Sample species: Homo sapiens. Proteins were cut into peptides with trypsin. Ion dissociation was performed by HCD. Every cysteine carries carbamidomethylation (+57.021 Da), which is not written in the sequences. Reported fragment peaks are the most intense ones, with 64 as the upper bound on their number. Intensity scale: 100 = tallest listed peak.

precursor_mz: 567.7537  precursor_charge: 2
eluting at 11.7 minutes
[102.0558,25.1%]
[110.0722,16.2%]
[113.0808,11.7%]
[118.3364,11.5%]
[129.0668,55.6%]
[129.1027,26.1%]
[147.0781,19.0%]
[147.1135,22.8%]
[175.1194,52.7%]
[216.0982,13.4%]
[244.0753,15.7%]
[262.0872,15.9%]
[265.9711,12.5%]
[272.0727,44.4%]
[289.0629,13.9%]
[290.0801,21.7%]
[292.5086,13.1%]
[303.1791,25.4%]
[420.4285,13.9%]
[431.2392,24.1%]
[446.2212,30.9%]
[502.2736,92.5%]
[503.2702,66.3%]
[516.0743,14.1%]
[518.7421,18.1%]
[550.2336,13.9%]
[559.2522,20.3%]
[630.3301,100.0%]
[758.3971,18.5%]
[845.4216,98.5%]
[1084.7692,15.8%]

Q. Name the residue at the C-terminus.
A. Arginine, i.e. R.

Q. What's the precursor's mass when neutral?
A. With 1.00728 as the proton mass, (m/z − 1.00728) × 2 = 1133.493 Da.

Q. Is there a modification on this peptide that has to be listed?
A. Modifications to report: none.

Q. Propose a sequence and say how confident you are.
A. ECSQQAQQR, probability 0.99

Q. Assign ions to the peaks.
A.
175.1194 y1 +R
303.1791 y2 +Q
431.2392 y3 +Q
502.2736 y4 +A
630.3301 y5 +Q
758.3971 y6 +Q
845.4216 y7 +S
290.0801 b2 +EC
272.0727 b2-H2O
102.0558 a1
262.0872 a2
216.0982 int SQ